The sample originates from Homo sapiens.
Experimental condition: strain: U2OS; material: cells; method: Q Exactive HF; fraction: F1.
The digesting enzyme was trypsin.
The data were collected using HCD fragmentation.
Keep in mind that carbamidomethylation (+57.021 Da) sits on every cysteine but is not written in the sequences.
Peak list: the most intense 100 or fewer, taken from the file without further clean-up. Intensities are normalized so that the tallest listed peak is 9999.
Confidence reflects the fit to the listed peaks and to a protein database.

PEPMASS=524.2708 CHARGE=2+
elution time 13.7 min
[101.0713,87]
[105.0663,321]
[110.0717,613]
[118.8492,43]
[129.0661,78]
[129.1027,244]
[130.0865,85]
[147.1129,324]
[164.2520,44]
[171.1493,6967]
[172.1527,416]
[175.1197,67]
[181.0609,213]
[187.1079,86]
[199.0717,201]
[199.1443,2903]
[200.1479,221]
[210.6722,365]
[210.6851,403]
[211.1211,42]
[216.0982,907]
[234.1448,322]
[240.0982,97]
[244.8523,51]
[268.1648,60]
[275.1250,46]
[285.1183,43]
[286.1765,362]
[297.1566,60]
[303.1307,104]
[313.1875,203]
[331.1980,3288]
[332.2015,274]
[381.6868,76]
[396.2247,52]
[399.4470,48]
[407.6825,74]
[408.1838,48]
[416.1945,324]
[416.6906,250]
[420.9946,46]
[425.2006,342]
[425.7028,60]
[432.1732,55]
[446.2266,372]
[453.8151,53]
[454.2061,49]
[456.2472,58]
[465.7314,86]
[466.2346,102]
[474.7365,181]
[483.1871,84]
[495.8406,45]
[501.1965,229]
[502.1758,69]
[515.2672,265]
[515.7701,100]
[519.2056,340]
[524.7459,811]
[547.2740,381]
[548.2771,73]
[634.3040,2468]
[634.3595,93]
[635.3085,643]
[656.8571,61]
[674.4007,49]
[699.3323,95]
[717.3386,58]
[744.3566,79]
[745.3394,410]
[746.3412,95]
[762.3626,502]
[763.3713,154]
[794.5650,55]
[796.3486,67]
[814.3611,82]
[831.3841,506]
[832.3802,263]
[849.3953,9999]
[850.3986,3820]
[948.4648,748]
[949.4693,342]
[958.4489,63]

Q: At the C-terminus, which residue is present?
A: Lysine, symbol K.

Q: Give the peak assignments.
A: 147.1129 y1 +K; 234.1448 y2 +S; 331.1980 y3 +P; 446.2266 y4 +D; 547.2740 y5 +T; 634.3040 y6 +S; 762.3626 y7 +Q; 381.6868 y7(2+); 849.3953 y8 +S; 425.2006 y8(2+); 948.4648 y9 +V; 474.7365 y9(2+); 199.1443 b2 +VV; 286.1765 b3 +S; 717.3386 b7; 129.1027 y1-H2O; 130.0865 y1-NH3; 313.1875 y3-H2O; 744.3566 y7-H2O; 745.3394 y7-NH3; 831.3841 y8-H2O; 416.1945 y8-H2O(2+); 416.6906 y8-NH3(2+); 465.7314 y9-H2O(2+); 268.1648 b3-H2O; 396.2247 b4-H2O; 699.3323 b7-H2O; 171.1493 a2; 515.2672 parent-H2O(2+); 187.1079 internal VS; 216.0982 internal SQ; 285.1183 internal SQS-H2O; 303.1307 internal SQS; 432.1732 internal QSTD; 101.0713 imm(Q); 172.1527 a2 iso1; 200.1479 b2 iso1; 332.2015 y3 iso1; 425.7028 y8(2+) iso1; 515.7701 parent-H2O(2+) iso1; 548.2771 y5 iso1; 635.3085 y6 iso1; 746.3412 y7-NH3 iso1; 763.3713 y7 iso1; 832.3802 y8-H2O iso1; 850.3986 y8 iso1; 949.4693 y9 iso1

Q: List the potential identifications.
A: VVSQSTDPSK
Probability: 99%
Also possible: n/a

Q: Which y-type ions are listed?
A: y1, y2, y3, y4, y5, y6, y7, y8 and y9.